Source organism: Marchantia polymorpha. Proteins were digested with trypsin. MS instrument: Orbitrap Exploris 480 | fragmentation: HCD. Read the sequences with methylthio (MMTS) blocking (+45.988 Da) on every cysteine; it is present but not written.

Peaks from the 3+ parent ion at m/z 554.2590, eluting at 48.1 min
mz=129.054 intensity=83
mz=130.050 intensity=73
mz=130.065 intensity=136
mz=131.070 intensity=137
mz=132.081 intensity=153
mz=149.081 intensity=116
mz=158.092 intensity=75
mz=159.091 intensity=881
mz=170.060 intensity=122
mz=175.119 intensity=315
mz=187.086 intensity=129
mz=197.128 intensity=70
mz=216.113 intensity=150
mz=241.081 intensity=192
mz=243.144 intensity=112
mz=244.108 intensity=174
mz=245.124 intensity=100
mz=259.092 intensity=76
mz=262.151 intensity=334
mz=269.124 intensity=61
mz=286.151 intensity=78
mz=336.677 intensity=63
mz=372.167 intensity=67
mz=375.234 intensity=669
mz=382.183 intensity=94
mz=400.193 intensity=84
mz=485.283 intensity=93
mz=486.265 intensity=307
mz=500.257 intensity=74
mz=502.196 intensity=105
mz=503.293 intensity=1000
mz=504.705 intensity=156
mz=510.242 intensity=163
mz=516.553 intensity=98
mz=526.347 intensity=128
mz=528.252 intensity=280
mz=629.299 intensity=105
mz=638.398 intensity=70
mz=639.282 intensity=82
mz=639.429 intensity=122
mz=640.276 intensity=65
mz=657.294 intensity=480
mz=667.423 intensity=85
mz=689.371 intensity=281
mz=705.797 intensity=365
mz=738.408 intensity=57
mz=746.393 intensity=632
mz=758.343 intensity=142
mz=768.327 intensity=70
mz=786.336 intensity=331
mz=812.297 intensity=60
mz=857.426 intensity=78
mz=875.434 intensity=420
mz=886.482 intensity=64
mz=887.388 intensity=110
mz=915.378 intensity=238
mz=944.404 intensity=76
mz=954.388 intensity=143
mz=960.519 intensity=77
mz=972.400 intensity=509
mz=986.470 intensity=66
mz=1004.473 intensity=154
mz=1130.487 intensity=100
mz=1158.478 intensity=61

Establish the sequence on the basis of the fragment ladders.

In neutral form, the 3+ precursor at m/z 554.2590 has a mass of 1659.755 Da.

We read the y series from the C-terminus, starting from water plus a proton (19.018):
y1 175.119: +156.101 = R
y2 262.151: +87.032 = S
y3 375.234: +113.083 = L/I
y4 503.293: +128.059 = Q
y5 689.371: +186.078 = W
y6 746.393: +57.022 = G
y7 875.434: +129.041 = E
y8 1004.473: +129.039 = E
Final y -> MH+: 656.29 = a gap, left open

b ions in order from the N-terminus, measured from a proton (1.007):
b2 286.151: +285.144 = a gap, perhaps E + R, or V + W
b3 400.193: +114.042 = N
b4 528.252: +128.059 = Q
b5 657.294: +129.042 = E
b6 786.336: +129.042 = E
b7 915.378: +129.042 = E
b8 972.400: +57.022 = G
b9 1158.478: +186.078 = W

Combined: <285.144>NQEEEGWQLSR. These steps give only the mass of each gap. Leu and Ile weigh the same, so both are written L.

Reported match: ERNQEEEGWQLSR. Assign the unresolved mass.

285.144 Da is ER, whose residues add up to 285.144.
Whole peptide: calculated 1659.760 Da, measured 1659.755.

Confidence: 99%
Identified fragments: 158.092 = y1-17, 159.091 = Imm-W, 175.119 = y1, 216.113 = internal GW-28, 241.081 = internal EE-18, 243.144 = y4-18^2+, 244.108 = internal GW, 245.124 = y2-17, 259.092 = internal EE, 262.151 = y2, 269.124 = b2-17, 286.151 = b2, 336.677 = y5-17^2+, 372.167 = internal GWQ, 375.234 = y3, 382.183 = b3-18, 400.193 = b3, 485.283 = y4-18, 486.265 = y4-17, 500.257 = a4, 503.293 = y4, 510.242 = b4-18, 528.252 = b4, 629.299 = a5, 639.282 = b5-18, 657.294 = b5, 689.371 = y5, 746.393 = y6, 758.343 = a6, 768.327 = b6-18, 786.336 = b6, 857.426 = y7-18, 875.434 = y7, 887.388 = a7, 915.378 = b7, 944.404 = a8, 954.388 = b8-18, 972.400 = b8, 986.470 = y8-18, 1004.473 = y8, 1130.487 = a9, 1158.478 = b9